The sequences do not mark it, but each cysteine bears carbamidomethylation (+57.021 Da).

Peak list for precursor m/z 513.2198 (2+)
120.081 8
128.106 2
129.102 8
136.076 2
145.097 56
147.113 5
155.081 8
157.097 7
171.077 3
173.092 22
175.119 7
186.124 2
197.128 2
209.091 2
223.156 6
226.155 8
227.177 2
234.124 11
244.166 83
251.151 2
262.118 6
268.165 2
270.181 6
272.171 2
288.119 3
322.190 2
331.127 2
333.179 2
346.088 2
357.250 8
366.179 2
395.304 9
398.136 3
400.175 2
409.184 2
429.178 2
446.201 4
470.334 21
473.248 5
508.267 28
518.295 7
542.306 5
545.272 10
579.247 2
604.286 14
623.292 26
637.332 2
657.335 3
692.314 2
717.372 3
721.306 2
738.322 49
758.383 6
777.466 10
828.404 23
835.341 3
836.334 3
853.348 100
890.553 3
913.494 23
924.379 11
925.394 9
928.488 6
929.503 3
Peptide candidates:
  TADN(deam)DWFR (0.99)
Modified residues: deamidation on N4; Molecular formula: C45H60N12O16; Calculated monoisotopic mass: 1024.4250 Da; Precursor mass error: +0.0 ppm; Matched intensity: 47%; Bonds covered: 7 of 7; From protein: Ubiquitin-fold modifier-conjugating enzyme 1 (LOC113502417, A0A7E5WGF0); Position in protein: 48-55; Species: Trichoplusia ni; Order taken from the database: none
Assigned peaks: imm(F) (120.081), a(2) (145.097), b(2)-H2O (155.081), b(2) (173.092), y(1) (175.119), b(3) (288.119), y(2) (322.190), int(DN(deam)D) (346.088), y(3) (508.267), y(4) (623.292), y(5) (738.322), y(6)-H2O (835.341), y(6) (853.348), y(7) (924.379)

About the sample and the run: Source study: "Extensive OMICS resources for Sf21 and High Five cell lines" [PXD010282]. The study covers Spodoptera frugiperda and Trichoplusia ni. Sample conditions: strain: High Five; material: cells; extract: tryptic peptides, high pH reversed-phase prefractionated; method: MaxQuant Andromeda peak list, HCD FTMS. The proteins were cleaved with trypsin. Fragments with a clear isotope pattern were recalculated as singly charged ions.